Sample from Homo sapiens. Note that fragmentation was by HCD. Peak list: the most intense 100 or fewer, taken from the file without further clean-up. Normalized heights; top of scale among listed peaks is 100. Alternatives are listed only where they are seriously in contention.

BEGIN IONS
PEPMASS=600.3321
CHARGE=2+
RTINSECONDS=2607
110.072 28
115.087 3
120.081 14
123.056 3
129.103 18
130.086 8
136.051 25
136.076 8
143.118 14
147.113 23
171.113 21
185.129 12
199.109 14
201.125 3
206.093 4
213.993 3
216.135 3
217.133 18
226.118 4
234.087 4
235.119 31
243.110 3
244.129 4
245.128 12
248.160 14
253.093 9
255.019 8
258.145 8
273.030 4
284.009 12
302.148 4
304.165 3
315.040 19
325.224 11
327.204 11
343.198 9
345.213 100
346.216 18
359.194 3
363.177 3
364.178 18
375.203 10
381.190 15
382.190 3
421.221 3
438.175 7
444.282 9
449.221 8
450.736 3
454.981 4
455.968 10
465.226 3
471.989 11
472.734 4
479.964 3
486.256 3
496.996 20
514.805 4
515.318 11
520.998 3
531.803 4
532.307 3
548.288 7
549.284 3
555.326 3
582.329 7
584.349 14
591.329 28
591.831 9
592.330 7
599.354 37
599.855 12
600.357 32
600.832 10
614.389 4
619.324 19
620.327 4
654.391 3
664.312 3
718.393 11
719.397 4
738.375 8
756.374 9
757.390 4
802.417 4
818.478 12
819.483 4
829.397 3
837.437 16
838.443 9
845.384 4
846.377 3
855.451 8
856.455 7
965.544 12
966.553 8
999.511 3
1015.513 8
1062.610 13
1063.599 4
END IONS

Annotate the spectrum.
H immonium (110.072) | F immonium (120.081) | y1-H2O (129.103) | y1-NH3 (130.086) | int VA-CO (143.118) | y1 (147.113) | int VA (171.113) | int PT (199.109) | int PF-CO (217.133) | b2 (235.119) | int PF (245.128) | y2 (248.160) | int PFG (302.148) | int GFV (304.165) | y3-H2O (327.204) | y3 (345.213) | y3 isotope (346.216) | b3-H2O (364.178) | int GFVA (375.203) | y4 (444.282) | int PFGF (449.221) | y5 (515.318) | y10 2+ (531.803) | y10 2+ isotope (532.307) | int PFGFV (548.288) | precursor-H2O 2+ (591.329) | precursor-H2O 2+ isotope (591.831) | precursor-H2O 2+ 2nd isotope (592.330) | y6 (614.389) | int PFGFVA (619.324) | int PFGFVA isotope (620.327) | b7-H2O (738.375) | y8 (818.478) | y8 isotope (819.483) | b8-H2O (837.437) | b8-H2O isotope (838.443) | b8 (855.451) | b8 isotope (856.455) | y9 (965.544) | y9 isotope (966.553)

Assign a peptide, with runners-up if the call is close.
HPFGFVAVPTK - high

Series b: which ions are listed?
b2 and b8.

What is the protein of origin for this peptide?
SUMO-conjugating enzyme UBC9 (UBE2I, P63279), residues 20 to 30.